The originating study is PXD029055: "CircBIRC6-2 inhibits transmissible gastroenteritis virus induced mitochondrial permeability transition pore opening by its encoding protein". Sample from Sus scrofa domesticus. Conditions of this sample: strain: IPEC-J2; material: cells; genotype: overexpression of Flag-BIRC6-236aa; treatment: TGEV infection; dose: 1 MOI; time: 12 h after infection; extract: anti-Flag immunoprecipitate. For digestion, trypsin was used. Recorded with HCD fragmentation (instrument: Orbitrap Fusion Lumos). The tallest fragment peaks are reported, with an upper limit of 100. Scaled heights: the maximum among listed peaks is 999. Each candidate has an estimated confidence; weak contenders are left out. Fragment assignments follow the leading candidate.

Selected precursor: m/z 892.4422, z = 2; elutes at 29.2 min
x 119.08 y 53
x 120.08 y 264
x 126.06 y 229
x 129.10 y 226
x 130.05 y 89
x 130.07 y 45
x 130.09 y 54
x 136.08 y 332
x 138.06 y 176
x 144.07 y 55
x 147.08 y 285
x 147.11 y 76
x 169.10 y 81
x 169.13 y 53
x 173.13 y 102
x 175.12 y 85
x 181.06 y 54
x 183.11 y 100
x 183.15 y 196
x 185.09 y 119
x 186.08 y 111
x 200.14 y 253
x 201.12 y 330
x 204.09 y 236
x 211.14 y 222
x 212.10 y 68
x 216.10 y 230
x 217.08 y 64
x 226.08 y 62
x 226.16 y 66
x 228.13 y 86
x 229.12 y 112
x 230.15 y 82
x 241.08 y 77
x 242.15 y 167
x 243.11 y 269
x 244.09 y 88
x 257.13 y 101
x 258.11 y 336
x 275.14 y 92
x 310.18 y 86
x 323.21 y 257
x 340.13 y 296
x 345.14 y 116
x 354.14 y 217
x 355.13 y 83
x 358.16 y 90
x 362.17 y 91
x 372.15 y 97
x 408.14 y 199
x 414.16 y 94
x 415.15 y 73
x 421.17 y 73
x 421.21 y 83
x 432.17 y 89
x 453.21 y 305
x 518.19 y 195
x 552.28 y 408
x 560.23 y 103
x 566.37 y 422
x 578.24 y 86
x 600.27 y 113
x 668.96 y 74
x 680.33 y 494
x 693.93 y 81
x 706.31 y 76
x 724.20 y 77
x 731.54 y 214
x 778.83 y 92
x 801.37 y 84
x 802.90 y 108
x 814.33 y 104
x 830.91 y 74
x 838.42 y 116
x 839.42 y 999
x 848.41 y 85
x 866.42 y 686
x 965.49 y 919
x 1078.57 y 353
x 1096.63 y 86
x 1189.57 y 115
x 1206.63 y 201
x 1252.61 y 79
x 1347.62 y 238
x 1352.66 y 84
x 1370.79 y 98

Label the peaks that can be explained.
* 147.08 = y1 +Q
* 275.14 = y2 +Q
* 362.17 = y3 +S
* 578.24 = y5 +TD
* 706.31 = y6 +Q
* 340.13 = b3 +SHD
* 453.21 = b4 +I
* 552.28 = b5 +V
* 680.33 = b6 +Q
* 866.42 = b7 +W
* 965.49 = b8 +V
* 1078.57 = b9 +L
* 1206.63 = b10 +Q
* 130.05 = y1-NH3
* 257.13 = y2-H2O
* 258.11 = y2-NH3
* 345.14 = y3-NH3
* 560.23 = y5-H2O
* 801.37 = y7-H2O
* 848.41 = b7-H2O
* 838.42 = a7
* 432.17 = int(QTDS)

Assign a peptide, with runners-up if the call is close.
SHDIVQWVLQTDSQQ (0.99)